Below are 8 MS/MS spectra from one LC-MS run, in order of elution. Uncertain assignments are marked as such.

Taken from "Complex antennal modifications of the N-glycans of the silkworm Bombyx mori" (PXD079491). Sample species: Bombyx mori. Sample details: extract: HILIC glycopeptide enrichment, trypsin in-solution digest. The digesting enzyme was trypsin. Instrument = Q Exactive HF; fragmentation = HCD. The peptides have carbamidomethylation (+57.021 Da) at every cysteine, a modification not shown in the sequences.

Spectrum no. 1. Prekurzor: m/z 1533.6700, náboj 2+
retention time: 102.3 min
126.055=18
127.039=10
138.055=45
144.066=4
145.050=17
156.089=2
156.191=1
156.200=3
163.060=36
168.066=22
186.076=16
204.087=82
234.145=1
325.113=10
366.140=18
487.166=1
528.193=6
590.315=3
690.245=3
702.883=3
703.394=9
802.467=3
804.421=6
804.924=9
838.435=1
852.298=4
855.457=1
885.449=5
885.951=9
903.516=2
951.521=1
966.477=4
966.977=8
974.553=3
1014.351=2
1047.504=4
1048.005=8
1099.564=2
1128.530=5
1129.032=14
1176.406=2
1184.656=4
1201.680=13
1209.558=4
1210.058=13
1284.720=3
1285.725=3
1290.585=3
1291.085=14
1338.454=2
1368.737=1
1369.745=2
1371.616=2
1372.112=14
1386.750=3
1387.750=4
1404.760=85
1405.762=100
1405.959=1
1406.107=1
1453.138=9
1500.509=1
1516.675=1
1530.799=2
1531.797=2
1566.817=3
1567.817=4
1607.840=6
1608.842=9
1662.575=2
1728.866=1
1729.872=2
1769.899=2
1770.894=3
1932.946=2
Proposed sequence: IN[Glycan:HexNAc2Hex9]ATVLNEISK [90%]
Annotation:
138.055: oxonium HexNAc fragment
144.066: oxonium HexNAc fragment
168.066: oxonium HexNAc-2H2O
186.076: oxonium HexNAc-H2O
204.087: oxonium HexNAc
234.145: y2
366.140: oxonium HexHexNAc
528.193: oxonium Hex2HexNAc
590.315: y5
702.883: Y1^2
703.394: y6
802.467: y7
804.421: Y2^2
804.924: Y2^2 iso1
838.435: b8-NH3
855.457: b8
885.449: Y3^2
885.951: Y3^2 iso1
903.516: y8
951.521: b9-NH3
966.477: Y4^2
966.977: Y4^2 iso1
974.553: y9
1047.504: Y5^2
1048.005: Y5^2 iso1
1201.680: Y0
1404.760: Y1
1405.762: Y1 iso1
1607.840: Y2
1608.842: Y2 iso1
1769.899: Y3
1770.894: Y3 iso1

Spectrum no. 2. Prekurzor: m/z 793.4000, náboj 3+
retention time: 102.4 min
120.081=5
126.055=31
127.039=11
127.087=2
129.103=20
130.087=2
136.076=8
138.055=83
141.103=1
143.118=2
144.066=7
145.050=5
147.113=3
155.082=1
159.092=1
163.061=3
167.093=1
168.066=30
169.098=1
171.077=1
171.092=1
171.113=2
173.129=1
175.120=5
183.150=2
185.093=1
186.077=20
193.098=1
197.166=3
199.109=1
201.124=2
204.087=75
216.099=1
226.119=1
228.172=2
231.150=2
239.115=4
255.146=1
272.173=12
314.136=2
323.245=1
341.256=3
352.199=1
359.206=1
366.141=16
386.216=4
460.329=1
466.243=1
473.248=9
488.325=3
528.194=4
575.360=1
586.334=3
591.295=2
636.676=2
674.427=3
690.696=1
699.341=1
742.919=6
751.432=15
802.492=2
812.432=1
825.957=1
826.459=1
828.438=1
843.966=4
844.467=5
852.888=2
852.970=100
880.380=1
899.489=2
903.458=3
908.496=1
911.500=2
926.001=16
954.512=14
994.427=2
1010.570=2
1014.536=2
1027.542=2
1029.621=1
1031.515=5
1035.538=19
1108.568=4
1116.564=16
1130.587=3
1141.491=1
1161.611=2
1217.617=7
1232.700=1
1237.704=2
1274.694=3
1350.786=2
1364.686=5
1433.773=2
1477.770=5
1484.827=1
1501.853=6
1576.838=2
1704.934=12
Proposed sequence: KVLFSVQN[Glycan:HexNAc2Hex2Fuc1]ISNPR [90%]
Annotation:
120.081: F immonium
138.055: oxonium HexNAc fragment
144.066: oxonium HexNAc fragment
168.066: oxonium HexNAc-2H2O
173.129: internal IS-CO
175.120: y1
186.077: oxonium HexNAc-H2O
201.124: internal IS
204.087: oxonium HexNAc
228.172: b2
255.146: y2-NH3
272.173: y2
323.245: b3-H2O
341.256: b3
366.141: oxonium HexHexNAc
386.216: y3
460.329: a4
473.248: y4
488.325: b4
528.194: oxonium Hex2HexNAc
575.360: b5
586.334: y5
636.676: Y2^3
674.427: b6
690.696: Y3^3
751.432: Y0^2
802.492: b7
828.438: y7
852.970: Y1^2
926.001: Y1+Fuc^2
954.512: Y2^2
1014.536: y9
1027.542: Y2+Fuc^2
1029.621: b9
1035.538: Y3^2
1116.564: Y4^2
1161.611: y10
1274.694: y11
1501.853: Y0
1704.934: Y1

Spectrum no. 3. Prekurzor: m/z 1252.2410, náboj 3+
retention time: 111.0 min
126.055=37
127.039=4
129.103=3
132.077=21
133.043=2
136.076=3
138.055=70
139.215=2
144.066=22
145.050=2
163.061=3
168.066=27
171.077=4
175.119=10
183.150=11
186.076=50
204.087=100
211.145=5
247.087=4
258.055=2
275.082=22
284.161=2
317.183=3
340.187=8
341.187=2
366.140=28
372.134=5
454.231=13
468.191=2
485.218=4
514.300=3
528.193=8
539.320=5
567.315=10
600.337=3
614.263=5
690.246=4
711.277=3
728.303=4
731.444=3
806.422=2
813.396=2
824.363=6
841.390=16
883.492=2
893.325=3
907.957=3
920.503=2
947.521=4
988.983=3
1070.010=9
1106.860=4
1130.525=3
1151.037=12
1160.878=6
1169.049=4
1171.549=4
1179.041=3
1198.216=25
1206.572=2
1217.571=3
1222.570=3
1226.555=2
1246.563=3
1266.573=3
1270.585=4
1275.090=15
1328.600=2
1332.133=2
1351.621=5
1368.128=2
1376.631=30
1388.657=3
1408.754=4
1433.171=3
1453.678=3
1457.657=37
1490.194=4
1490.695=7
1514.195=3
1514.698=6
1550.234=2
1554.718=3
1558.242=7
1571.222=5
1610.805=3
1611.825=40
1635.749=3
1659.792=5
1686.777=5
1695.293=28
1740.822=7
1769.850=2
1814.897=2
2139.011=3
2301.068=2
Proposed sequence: NCPIENIPDEEQEQTLEAETESYRPIER plus O-linked sugar of composition HexNAc1Hex1 (+365.132 Da), site not determined [90%]
Annotation:
133.043: C(cam) immonium
136.076: Y immonium
138.055: oxonium HexNAc fragment
144.066: oxonium HexNAc fragment
168.066: oxonium HexNAc-2H2O
175.119: y1
183.150: internal PI-CO
186.076: oxonium HexNAc-H2O
204.087: oxonium HexNAc
211.145: internal PI
247.087: a2
258.055: b2-NH3
275.082: b2
340.187: internal PIE
366.140: oxonium HexHexNAc
372.134: b3
454.231: internal PIEN
468.191: b4-NH3
485.218: b4
514.300: y4
567.315: internal PIENI
614.263: b5
711.277: b6-NH3
728.303: b6
813.396: a7
824.363: b7-NH3
841.390: b7
920.503: y7
1130.525: Y0^3
1169.049: y19^2
1198.216: Y1^3
1226.555: y20^2
1266.573: y21-NH3^2
1275.090: y21^2
1388.657: y23^2
1558.242: y26^2
1695.293: Y0^2

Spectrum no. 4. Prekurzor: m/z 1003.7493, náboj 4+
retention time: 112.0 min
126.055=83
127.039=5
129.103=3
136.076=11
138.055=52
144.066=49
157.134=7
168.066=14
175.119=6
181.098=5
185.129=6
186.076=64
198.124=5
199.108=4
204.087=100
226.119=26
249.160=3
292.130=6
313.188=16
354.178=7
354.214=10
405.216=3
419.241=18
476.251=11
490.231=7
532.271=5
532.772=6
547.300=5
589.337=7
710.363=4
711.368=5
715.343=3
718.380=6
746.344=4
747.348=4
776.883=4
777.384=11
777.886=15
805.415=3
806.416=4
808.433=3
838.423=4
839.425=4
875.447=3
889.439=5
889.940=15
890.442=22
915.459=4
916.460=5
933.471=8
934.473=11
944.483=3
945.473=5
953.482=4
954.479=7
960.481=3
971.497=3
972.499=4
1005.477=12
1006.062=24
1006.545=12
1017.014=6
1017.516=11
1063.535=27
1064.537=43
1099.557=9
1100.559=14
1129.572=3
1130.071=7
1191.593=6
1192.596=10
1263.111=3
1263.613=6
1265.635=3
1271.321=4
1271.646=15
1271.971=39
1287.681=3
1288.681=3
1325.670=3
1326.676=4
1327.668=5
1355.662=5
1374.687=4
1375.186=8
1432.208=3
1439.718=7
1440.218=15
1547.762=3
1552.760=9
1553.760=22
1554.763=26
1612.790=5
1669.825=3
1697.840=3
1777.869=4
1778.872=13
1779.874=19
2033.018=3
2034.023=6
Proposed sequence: no peptide assigned

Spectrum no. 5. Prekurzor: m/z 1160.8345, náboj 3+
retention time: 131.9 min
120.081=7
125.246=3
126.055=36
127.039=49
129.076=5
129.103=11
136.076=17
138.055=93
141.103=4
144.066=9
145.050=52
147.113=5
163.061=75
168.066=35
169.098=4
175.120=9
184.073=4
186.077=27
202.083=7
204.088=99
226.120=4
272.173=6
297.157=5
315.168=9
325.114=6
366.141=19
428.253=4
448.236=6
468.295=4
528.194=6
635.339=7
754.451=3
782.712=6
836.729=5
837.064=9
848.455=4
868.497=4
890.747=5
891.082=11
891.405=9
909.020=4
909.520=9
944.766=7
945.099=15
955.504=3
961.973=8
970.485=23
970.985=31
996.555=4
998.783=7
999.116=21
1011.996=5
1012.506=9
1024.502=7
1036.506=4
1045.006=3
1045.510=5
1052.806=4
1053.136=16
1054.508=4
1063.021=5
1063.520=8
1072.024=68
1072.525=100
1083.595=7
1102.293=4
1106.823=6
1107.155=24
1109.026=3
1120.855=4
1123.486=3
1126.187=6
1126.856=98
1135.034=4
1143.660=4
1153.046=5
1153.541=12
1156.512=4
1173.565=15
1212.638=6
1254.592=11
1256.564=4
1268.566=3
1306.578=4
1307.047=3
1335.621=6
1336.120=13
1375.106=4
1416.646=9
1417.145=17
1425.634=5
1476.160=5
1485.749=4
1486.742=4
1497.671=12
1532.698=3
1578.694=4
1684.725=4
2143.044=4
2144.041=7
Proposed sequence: APAN[Glycan:HexNAc2Hex7]TSWESGASALEHALK [90%]
Annotation:
129.103: y1-H2O
138.055: oxonium HexNAc fragment
141.103: a2
144.066: oxonium HexNAc fragment
147.113: y1
168.066: oxonium HexNAc-2H2O
169.098: b2
186.077: oxonium HexNAc-H2O
204.088: oxonium HexNAc
366.141: oxonium HexHexNAc
468.295: y4
528.194: oxonium Hex2HexNAc
782.712: Y2^3
836.729: Y3^3
837.064: Y3^3 iso1
868.497: y8
890.747: Y4^3
891.082: Y4^3 iso1
944.766: Y5^3
945.099: Y5^3 iso1
970.485: Y0^2
970.985: Y0^2 iso1
996.555: y10
1072.024: Y1^2
1072.525: Y1^2 iso1
1083.595: y11
1173.565: Y2^2
1212.638: y12
1254.592: Y3^2
1335.621: Y4^2
1336.120: Y4^2 iso1
1416.646: Y5^2
1417.145: Y5^2 iso1
1485.749: y14
1486.742: y14 iso1
2143.044: Y1
2144.041: Y1 iso1

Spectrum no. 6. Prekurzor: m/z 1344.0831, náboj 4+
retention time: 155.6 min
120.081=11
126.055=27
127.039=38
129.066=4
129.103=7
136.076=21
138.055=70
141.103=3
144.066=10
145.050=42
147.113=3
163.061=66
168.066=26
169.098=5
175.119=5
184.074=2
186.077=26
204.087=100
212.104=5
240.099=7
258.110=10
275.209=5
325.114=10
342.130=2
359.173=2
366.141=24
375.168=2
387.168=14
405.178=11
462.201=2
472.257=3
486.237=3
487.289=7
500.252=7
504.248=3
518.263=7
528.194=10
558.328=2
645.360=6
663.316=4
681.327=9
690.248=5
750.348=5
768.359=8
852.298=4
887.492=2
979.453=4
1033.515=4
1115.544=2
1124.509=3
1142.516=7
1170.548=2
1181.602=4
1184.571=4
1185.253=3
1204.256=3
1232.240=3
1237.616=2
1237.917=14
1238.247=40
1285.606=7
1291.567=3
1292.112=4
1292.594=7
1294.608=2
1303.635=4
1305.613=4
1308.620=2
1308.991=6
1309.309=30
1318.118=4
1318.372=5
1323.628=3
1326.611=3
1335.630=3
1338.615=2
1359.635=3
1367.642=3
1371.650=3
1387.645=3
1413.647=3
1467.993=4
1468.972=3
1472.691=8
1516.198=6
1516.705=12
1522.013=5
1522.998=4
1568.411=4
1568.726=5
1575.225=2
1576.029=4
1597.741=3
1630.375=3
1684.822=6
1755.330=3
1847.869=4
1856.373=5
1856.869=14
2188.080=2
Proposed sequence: EQFLYSPNYPDEYPNLLNCTYEISAPDKK with an N-glycan of about 1865 Da, composition not settled [90%]
Annotation:
120.081: F immonium
129.103: y1-H2O
136.076: Y immonium
138.055: oxonium HexNAc fragment
141.103: internal AP-CO
144.066: oxonium HexNAc fragment
147.113: y1
168.066: oxonium HexNAc-2H2O
169.098: internal AP
186.077: oxonium HexNAc-H2O
204.087: oxonium HexNAc
212.104: internal PN
240.099: b2-H2O
258.110: b2
275.209: y2
342.130: internal PDE
366.141: oxonium HexHexNAc
375.168: internal PNY
387.168: b3-H2O
405.178: b3
462.201: internal YSPN
487.289: y4
500.252: b4-H2O
518.263: b4
528.194: oxonium Hex2HexNAc
558.328: y5
645.360: y6
663.316: b5-H2O
681.327: b5
750.348: b6-H2O
768.359: b6
887.492: y8
979.453: b8
1033.515: y9-NH3
1124.509: b9-H2O
1142.516: b9
1237.917: Y1^3
1238.247: Y1^3 iso1
1294.608: y11-NH3
1305.613: Y2^3
1413.647: Y4^3
1856.373: Y1^2
1856.869: Y1^2 iso1

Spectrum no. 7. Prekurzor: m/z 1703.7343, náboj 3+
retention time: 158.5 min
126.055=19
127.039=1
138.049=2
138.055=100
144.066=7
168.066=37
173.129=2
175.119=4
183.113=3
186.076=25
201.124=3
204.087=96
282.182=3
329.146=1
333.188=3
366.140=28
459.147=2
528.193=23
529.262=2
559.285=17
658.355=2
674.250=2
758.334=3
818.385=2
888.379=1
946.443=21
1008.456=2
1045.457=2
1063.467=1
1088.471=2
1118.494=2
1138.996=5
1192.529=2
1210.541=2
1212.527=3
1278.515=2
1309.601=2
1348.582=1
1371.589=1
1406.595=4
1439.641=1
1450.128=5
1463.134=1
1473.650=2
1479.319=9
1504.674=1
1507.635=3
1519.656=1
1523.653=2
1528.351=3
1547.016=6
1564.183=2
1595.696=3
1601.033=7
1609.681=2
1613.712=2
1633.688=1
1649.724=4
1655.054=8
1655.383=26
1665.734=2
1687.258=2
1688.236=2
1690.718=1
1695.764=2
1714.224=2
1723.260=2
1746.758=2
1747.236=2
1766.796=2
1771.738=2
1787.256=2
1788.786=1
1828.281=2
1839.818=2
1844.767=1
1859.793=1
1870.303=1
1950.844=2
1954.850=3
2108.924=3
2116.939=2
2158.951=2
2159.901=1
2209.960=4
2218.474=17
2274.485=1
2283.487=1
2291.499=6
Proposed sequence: VTVNDNDFSAFVIDSAN[Glycan:HexNAc2Hex2Fuc1]FTCRPNEIQCGDGACVPESAR [90%]
Annotation:
138.055: oxonium HexNAc fragment
144.066: oxonium HexNAc fragment
168.066: oxonium HexNAc-2H2O
173.129: a2
175.119: y1
183.113: b2-H2O
186.076: oxonium HexNAc-H2O
201.124: b2
204.087: oxonium HexNAc
282.182: b3-H2O
329.146: internal VND
333.188: y3
366.140: oxonium HexHexNAc
459.147: internal NDND
528.193: oxonium Hex2HexNAc
529.262: b5
559.285: y5
658.355: y6
758.334: b7
818.385: y7
888.379: b8-NH3
946.443: y9
1008.456: y18^2
1045.457: b10-H2O
1063.467: b10
1088.471: y19^2
1118.494: y11
1138.996: y20^2
1192.529: b11-H2O
1210.541: b11
1212.527: y21^2
1278.515: y12
1309.601: b12
1348.582: y24^2
1406.595: y13
1479.319: Y1^3
1519.656: y14
1547.016: Y2^3
1595.696: Y2+Fuc^3
1601.033: Y3^3
1655.054: Y4^3
1655.383: Y4^3 iso1
1787.256: y32-NH3^2
1859.793: y17
1950.844: b35^2
2116.939: Y0^2
2218.474: Y1^2
2291.499: Y1+Fuc^2

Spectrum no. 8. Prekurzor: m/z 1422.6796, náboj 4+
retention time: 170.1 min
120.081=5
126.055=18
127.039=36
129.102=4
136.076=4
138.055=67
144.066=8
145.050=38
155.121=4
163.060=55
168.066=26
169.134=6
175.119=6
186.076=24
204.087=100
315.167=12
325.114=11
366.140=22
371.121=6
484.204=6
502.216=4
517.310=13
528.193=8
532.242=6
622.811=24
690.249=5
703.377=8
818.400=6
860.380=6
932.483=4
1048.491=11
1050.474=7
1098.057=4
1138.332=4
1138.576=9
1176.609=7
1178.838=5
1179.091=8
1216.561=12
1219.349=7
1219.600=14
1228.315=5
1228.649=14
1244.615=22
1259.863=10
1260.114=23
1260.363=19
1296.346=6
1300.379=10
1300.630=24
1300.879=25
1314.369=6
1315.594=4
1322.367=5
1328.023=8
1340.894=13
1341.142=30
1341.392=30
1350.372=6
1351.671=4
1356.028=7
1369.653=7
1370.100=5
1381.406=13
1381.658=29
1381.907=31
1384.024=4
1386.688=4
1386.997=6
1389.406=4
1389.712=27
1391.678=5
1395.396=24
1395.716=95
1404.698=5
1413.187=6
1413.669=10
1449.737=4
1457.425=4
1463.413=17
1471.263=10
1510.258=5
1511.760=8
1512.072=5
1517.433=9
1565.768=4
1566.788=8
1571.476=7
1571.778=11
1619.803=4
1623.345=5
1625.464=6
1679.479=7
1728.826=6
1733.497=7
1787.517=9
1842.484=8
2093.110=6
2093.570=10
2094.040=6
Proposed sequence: no confident match